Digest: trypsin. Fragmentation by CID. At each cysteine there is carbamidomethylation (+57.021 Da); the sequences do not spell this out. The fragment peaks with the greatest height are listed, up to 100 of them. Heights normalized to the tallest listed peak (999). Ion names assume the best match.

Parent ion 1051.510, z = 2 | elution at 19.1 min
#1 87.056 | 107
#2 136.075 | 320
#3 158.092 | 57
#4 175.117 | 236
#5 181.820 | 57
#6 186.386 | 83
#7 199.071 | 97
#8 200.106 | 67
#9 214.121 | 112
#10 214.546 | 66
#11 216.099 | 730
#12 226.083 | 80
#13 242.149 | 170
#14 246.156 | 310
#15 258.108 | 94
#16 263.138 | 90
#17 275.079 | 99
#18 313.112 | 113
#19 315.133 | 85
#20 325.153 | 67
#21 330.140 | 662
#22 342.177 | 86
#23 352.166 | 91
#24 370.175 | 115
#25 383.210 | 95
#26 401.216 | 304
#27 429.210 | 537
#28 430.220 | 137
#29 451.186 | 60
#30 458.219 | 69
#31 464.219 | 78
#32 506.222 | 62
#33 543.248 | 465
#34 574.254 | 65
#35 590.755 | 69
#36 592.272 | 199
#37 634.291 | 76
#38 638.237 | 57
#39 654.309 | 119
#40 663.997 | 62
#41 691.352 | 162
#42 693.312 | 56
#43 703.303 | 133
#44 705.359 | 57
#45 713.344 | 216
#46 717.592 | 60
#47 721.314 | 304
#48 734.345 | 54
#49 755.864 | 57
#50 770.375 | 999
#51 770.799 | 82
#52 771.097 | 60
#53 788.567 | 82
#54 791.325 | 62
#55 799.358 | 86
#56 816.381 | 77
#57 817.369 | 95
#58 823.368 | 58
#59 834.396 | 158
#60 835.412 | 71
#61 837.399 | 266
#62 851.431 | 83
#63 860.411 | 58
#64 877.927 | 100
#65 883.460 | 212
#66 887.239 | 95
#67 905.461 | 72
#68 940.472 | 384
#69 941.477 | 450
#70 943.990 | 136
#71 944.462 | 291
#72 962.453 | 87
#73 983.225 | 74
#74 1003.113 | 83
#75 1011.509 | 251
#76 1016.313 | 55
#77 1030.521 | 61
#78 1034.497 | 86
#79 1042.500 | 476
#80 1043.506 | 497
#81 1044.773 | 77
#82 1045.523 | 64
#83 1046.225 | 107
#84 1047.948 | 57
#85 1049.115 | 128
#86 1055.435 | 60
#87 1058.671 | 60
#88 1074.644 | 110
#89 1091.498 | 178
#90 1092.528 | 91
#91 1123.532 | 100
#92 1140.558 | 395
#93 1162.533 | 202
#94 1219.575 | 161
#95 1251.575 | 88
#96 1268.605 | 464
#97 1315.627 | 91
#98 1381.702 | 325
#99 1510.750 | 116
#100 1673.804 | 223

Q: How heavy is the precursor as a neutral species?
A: 2101.005 Da, where the mass equals 2 times (m/z − 1.00728).

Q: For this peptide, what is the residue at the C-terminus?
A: Arginine (R)

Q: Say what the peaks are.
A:
175.12: y1 +R
246.16: y2 +A
383.21: y3 +H
543.25: y4 +C
713.34: y6 +GI
770.38: y7 +G
883.46: y8 +I
940.47: y9 +G
1011.51: y10 +A
1140.56: y11 +E
1268.61: y12 +Q
1381.70: y13 +L
691.35: y13++
1510.75: y14 +E
755.86: y14++
1673.80: y15 +Y
837.40: y15++
216.10: b2 +SQ
330.14: b3 +N
429.21: b4 +V
592.27: b5 +Y
721.31: b6 +E
834.40: b7 +L
962.45: b8 +Q
1091.50: b9 +E
1162.53: b10 +A
1219.58: b11 +G
158.09: y1-NH3
1123.53: y11-NH3
1251.58: y12-NH3
877.93: y16-H2O++
199.07: b2-NH3
313.11: b3-NH3
574.25: b5-H2O
703.30: b6-H2O
816.38: b7-H2O
817.37: b7-NH3
944.46: b8-H2O
1315.63: b12-NH3
401.22: a4
1042.50: precursor-H2O++
242.15: int(LQ)
258.11: int(QE)
263.14: int(VY)
342.18: int(QNV)
506.22: int(NVYE)
87.06: imm. N
136.08: imm. Y
941.48: y9 isotope

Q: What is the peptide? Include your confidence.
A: SQNVYELQEAGIGGICHAR [0.99]

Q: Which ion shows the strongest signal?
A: At m/z 770.375 the ion is y7, which denotes the last 7 residues (GGICHAR), charge 1+.

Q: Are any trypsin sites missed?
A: There are none.